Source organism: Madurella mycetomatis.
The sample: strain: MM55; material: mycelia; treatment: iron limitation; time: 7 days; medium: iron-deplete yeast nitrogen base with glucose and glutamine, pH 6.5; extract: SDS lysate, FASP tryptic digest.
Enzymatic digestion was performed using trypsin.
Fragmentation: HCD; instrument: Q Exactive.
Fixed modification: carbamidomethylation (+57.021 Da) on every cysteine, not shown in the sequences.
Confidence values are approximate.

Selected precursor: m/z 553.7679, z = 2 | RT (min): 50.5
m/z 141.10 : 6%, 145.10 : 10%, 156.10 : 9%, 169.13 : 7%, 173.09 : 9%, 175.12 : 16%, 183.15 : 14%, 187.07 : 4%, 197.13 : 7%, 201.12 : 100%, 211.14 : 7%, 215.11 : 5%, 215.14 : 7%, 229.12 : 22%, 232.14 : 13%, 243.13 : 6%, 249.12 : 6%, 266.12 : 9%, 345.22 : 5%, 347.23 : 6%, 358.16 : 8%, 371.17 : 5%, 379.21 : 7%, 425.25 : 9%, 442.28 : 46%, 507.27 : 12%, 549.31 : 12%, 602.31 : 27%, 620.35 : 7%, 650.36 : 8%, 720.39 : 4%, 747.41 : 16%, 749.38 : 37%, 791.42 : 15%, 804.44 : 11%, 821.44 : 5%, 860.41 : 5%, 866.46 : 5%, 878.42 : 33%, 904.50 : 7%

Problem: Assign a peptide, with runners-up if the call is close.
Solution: DIEFCPIGR (99%)

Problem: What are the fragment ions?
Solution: 201.12 (a2), 442.28 (y4), 749.38 (y6), 878.42 (y7), 602.31 (y5), 229.12 (b2), 175.12 (y1), 183.15 (int PI-CO), 232.14 (y2), 425.25 (y4-NH3), 358.16 (b3), 211.14 (int PI), 215.14 (int IE-CO), 243.13 (int IE), 371.17 (int CPI), 860.41 (y7-H2O), 345.22 (y3), 215.11 (y2-NH3)

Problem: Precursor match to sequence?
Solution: Taking 553.7686 as the calculated m/z, the error equals -1.2 ppm.

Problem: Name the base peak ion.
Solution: The peak at m/z 201.12 comes from a2, that is, the first 2 residues (DI), charge 1+, minus CO.